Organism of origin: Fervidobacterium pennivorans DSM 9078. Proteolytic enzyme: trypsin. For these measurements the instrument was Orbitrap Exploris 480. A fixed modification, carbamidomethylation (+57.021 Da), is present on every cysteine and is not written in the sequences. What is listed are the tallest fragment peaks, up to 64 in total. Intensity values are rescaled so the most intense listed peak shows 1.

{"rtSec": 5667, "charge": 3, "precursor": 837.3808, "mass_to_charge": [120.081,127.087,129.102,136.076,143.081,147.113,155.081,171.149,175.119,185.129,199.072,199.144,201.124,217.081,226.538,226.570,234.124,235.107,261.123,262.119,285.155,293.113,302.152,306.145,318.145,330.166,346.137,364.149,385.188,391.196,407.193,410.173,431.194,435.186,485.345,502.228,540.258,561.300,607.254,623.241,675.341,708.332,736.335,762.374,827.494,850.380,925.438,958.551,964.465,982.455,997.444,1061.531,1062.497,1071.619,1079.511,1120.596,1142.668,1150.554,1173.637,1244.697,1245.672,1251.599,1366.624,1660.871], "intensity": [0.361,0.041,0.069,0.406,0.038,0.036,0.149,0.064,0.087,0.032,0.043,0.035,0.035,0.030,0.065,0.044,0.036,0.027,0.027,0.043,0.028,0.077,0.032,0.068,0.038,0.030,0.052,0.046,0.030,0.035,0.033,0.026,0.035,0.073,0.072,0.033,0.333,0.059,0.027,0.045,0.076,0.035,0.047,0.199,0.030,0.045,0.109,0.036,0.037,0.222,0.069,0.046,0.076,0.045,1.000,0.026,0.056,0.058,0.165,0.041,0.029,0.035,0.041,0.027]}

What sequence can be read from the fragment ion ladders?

Neutral precursor mass: 2509.121 Da, from m/z 837.3808 at charge 3+.

In the y series, reading runs from the C-terminus and begins at water plus a proton (19.018):
y1 175.119: +156.101 = R
y3 391.196: +216.077 = a gap (could be D + T, or E + S, in either order)
y5 561.300: +170.104 = a gap (could be A + V, or G + L/I, in either order)
y6 675.341: +114.041 = N
y7 762.374: +87.033 = S
y8 925.438: +163.064 = Y
y9 982.455: +57.017 = G
y10 1079.511: +97.056 = P
y11 1150.554: +71.043 = A
y12 1251.599: +101.045 = T
y13 1366.624: +115.025 = D
Difference between MH+ and the last y ion: 1143.50 = unidentified residues

Take a proton (1.007) as the start and read the b series from the N-terminus:
b2 143.081: +142.074 = possibly A + A
b3 306.145: +163.064 = Y
b4 435.186: +129.041 = E
b6 623.241: +188.055 = a gap (could be G + M, in either order)
b7 736.335: +113.094 = L/I
b8 850.380: +114.045 = N
b9 997.444: +147.064 = F

Joining the ladders at b 997.444 and y 1366.624: 147.07 = F

Reading, N- to C-terminus: [142.074 Da]YE[188.055 Da]LNFFDTAPGYSN[170.104 Da][216.077 Da]R (unresolved stretches are given as masses). Read L as L or I.

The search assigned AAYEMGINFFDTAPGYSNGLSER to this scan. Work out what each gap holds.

142.074 = AA (calculated 142.074)
188.055 = MG (calculated 188.062)
170.104 = GL (calculated 170.106)
216.077 = SE (calculated 216.075)
Calculated mass 2509.122 Da; observed 2509.121 Da.

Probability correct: 99%
Ions assigned: 120.08 -> imm F, 127.09 -> internal PG-CO, 136.08 -> imm Y, 143.08 -> b2+, 155.08 -> internal PG, 175.12 -> y1+, 199.07 -> internal DT-H2O, 201.12 -> internal LS, 217.08 -> internal DT, 234.12 -> internal NF-CO, 235.11 -> internal AY, 262.12 -> internal NF, 285.16 -> internal GIN, 293.11 -> internal YE, 302.15 -> internal MGI, 306.15 -> b3+, 318.15 -> internal PGY, 330.17 -> internal LSE, 346.14 -> internal AYE-H2O, 364.15 -> internal AYE, 391.20 -> y3+, 407.19 -> a4+, 410.17 -> internal FFD, 431.19 -> internal EMGI, 435.19 -> b4+, 540.26 -> y10++, 561.30 -> y5+, 623.24 -> b6+, 675.34 -> y6+, 736.34 -> b7+, 762.37 -> y7+, 850.38 -> b8+, 925.44 -> y8+, 982.46 -> y9+, 997.44 -> b9+, 1062.50 -> y10-NH3+, 1079.51 -> y10+, 1150.55 -> y11+, 1251.60 -> y12+, 1366.62 -> y13+